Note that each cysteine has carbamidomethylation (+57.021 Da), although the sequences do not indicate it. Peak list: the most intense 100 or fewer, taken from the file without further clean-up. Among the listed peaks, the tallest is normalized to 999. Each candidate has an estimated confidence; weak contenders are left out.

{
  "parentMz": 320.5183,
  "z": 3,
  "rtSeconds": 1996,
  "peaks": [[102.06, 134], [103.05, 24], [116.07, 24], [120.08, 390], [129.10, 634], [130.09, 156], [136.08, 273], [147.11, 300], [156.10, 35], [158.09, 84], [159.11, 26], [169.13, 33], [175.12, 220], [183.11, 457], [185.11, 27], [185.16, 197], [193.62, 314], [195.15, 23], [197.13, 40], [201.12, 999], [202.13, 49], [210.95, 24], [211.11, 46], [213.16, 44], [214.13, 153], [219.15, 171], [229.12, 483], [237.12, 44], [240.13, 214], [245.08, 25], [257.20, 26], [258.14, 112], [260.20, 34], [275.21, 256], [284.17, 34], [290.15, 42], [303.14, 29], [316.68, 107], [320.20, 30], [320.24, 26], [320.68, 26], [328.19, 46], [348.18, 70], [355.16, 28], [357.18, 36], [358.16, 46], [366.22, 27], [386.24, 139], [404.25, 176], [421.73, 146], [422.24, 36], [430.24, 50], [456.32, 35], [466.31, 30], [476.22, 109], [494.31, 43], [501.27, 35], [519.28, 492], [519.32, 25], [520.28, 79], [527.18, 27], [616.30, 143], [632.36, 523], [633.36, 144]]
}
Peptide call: VEVLDEKK
Assignment confidence: secure, 99%
Competing matches: none in contention
Mods: none; Molecular formula: C42H74N10O15; Error: -0.5 ppm; Intensity explained: 68%; Bond coverage: 6 of 7; Precursor neutral mass: 958.533 Da; Stretches of unproven order: V1-E2
Identified fragments: 102.06 immonium E | 129.10 y1-H2O | 130.09 y1-NH3 | 147.11 y1 | 185.16 int(VL-CO) | 193.62 y3-H2O(2+) | 201.12 a2 | 202.13 a2 13C | 211.11 b2-H2O | 213.16 int(VL) | 229.12 b2 | 240.13 int(EK-H2O) | 245.08 int(DE) | 257.20 y2-H2O | 258.14 int(EK) | 275.21 y2 | 316.68 y5(2+) | 328.19 b3 | 358.16 int(LDE) | 366.22 y6(2+) | 386.24 y3-H2O | 404.25 y3 | 421.73 y7-H2O(2+) | 422.24 y7-H2O(2+) 13C | 501.27 y4-H2O | 519.28 y4 | 520.28 y4 13C | 632.36 y5 | 633.36 y5 13C

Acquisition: Proteins were cut into peptides with trypsin. Spectra from Q Exactive HF.